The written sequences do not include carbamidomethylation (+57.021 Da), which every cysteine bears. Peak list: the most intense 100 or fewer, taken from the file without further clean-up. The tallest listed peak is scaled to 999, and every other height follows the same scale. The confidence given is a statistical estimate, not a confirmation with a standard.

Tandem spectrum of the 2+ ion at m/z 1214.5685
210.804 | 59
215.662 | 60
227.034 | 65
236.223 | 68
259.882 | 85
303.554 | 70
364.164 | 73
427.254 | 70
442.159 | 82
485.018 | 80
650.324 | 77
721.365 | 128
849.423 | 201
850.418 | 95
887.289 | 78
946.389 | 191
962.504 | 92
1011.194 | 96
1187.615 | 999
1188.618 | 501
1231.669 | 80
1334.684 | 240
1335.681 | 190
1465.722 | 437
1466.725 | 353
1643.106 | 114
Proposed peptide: QADGSYNNIMFPQLGAAGSPYAR
Posterior probability: 90%
Could also be: none
PTMs: none; Monoisotopic mass: 2427.1277 Da; Precursor error: -2.2 ppm; Bonds covered: 7 of 22; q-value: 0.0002; Source protein: Fatty acid oxygenase-like protein (CTHT_0019380, G0S322); Protein positions: 170-192; Protein's organism: Chaetomium thermophilum; Residues whose order the peaks leave open: Q1-I9, P12-Q13, G15-A16, G18-R23
Matched peaks: [(650.324, "y6"), (721.365, "y7"), (849.423, "y9"), (962.504, "y10"), (1187.615, "y12"), (1334.684, "y13"), (1465.722, "y14"), (442.159, "b5-NH3"), (946.389, "b9-NH3"), (850.418, "y9 iso1"), (1188.618, "y12 iso1"), (1335.681, "y13 iso1"), (1466.725, "y14 iso1")]

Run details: organism=Thermochaetoides thermophila. Sample details: material: purified mitochondrial complex I. Proteins were digested with trypsin. Recorded with HCD fragmentation (instrument: Orbitrap Fusion Lumos).